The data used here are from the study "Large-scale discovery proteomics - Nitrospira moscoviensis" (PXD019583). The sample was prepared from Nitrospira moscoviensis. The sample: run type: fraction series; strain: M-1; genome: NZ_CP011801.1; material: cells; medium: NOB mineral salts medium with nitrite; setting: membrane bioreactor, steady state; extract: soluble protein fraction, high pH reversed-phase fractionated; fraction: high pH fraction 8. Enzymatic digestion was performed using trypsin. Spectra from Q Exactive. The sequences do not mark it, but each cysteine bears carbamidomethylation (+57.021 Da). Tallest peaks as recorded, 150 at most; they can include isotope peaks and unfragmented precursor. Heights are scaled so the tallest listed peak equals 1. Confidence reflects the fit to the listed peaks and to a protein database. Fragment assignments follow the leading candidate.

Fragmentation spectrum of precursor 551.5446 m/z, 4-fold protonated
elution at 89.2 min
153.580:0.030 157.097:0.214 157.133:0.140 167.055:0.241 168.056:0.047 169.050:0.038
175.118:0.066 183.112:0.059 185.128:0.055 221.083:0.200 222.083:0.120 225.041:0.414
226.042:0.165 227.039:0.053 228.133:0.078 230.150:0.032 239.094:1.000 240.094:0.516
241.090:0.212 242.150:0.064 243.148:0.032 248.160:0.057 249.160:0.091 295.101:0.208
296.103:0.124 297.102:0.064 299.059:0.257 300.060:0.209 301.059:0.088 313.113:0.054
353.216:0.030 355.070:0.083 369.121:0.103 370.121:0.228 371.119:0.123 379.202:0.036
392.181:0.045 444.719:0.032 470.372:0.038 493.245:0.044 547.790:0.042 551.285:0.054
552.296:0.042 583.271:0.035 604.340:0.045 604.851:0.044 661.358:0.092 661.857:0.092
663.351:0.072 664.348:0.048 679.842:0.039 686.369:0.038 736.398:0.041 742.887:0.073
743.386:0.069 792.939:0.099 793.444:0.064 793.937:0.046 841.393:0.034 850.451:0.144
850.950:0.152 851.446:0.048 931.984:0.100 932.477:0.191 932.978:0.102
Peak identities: {"248.160": "y2 +TK", "379.202": "y3 +M", "493.245": "y4 +N", "663.351": "y6 +GL", "736.398": "y13(2+)", "792.939": "y14(2+) +L", "850.451": "y15(2+) +D", "931.984": "y16(2+) +Y", "157.097": "b2 +VG", "228.133": "b3 +A", "230.150": "y2-H2O", "664.348": "y6 13C", "793.444": "y14(2+) 13C", "850.950": "y15(2+) 13C", "851.446": "y15(2+) 13C2"}
Leading candidate: VGALYDLLRPFASHGLNMTK (0.99)
Modified residues: none
Molecular formula: C100H159N27O27S
Calculated mass: 2202.1619 Da
Precursor error: -5.7 ppm
Intensity explained: 16%